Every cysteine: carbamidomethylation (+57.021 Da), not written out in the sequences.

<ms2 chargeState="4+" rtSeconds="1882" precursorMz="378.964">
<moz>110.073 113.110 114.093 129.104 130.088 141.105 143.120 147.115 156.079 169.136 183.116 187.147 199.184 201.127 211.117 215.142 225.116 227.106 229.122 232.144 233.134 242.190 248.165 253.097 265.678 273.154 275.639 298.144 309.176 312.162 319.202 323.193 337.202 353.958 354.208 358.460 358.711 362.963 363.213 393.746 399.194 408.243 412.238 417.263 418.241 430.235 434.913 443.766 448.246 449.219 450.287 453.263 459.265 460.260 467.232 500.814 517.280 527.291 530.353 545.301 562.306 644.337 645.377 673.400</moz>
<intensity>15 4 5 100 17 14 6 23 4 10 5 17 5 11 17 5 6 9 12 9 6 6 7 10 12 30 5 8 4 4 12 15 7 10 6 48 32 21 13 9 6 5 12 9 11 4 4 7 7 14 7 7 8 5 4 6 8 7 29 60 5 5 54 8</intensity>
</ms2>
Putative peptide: M(+15.99)IDHTLLKPEATK
P(correct): 0.99
Modifications: oxidation on M1
Formula: C66H113N17O21S
Source protein: Deoxyribose-phosphate aldolase (deoC, A0AAW8RDN6)
Residues: 6-18
Organism: Carnobacterium divergens
Precursor neutral mass: 1511.827 Da
Assignments: 110.07 (imm. H), 129.10 (y1-H2O), 130.09 (y1-NH3), 147.12 (y1), 233.13 (a2), 248.17 (y2), 273.15 (y5++), 298.14 (internal PEA), 312.16 (b3-CH4SO), 319.20 (y3), 337.20 (y6++), 362.96 (p-CH4SO++++), 363.21 (p-CH4SO++++ isotope), 393.75 (y7++), 399.19 (internal PEAT), 418.24 (y11+++), 430.24 (y4-H2O), 448.25 (y4), 449.22 (b4-CH4SO), 450.29 (y8++), 467.23 (internal IDHT), 500.81 (y9++), 527.29 (y5-H2O), 545.30 (y5), 673.40 (y6)

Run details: Sample details: material: bacterial cells; medium: meat simulation medium; time: exponential growth phase. Protein digestion was performed with trypsin. Instrument: Q Exactive HF-X, HCD.